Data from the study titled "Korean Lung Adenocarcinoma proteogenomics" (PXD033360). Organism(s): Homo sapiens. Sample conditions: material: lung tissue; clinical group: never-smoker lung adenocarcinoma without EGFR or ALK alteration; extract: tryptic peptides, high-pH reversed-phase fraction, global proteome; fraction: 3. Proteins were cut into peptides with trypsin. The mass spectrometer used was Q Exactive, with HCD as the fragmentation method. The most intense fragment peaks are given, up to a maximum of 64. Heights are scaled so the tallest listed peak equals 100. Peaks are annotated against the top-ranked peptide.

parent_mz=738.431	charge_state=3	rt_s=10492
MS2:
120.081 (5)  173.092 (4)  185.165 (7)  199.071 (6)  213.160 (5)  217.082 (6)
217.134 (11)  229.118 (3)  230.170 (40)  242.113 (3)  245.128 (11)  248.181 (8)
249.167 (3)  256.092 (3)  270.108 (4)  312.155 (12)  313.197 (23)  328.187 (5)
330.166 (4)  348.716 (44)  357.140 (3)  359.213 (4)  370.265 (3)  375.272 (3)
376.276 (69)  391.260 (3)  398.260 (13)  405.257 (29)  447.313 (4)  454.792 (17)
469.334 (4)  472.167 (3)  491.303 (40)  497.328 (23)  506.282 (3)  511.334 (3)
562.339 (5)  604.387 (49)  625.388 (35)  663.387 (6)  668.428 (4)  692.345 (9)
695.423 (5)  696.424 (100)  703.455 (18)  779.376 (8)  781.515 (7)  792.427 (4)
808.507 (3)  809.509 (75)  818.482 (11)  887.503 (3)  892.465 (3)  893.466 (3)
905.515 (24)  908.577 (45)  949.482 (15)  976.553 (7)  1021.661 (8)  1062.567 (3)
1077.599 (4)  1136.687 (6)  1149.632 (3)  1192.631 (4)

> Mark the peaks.
696.424 [b5]; 809.509 [b6]; 376.276 [y1]; 604.387 [y3]; 908.577 [b7]; 230.170 [whole tag]; 491.303 [y2]; 625.388 [b4]; 905.515 [y6]; 497.328 [b3]; 703.455 [y4]; 398.260 [b2]; 312.155 [int. LDT-H2O]; 818.482 [y5]; 1021.661 [b8]; 976.553 [y7]; 185.165 [int. IV-CO]; 781.515 [a6]; 217.082 [int. DT]; 1136.687 [b9]; 199.071 [int. DT-H2O]; 328.187 [int. VLD]; 213.160 [int. IV]; 1192.631 [y9]; 469.334 [a3]; 668.428 [a5]; 330.166 [int. LDT]; 1077.599 [y8]; 173.092 [int. TA]; 229.118 [int. LD]; 887.503 [y6-H2O]; 370.265 [a2]

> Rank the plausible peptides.
(tmt)-PAVQAIVLDTASDVLDK(tmt)
Probability correct: 99%
Alternative assignments: none

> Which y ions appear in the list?
y1, y2, y3, y4, y5, y6, y7, y8 and y9.

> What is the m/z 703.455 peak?
mz=703.455; ion=y4; description=the last 4 residues (VLDK), charge 1+

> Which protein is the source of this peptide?
Talin-1 (TLN1, Q9Y490), residues 1145 to 1161.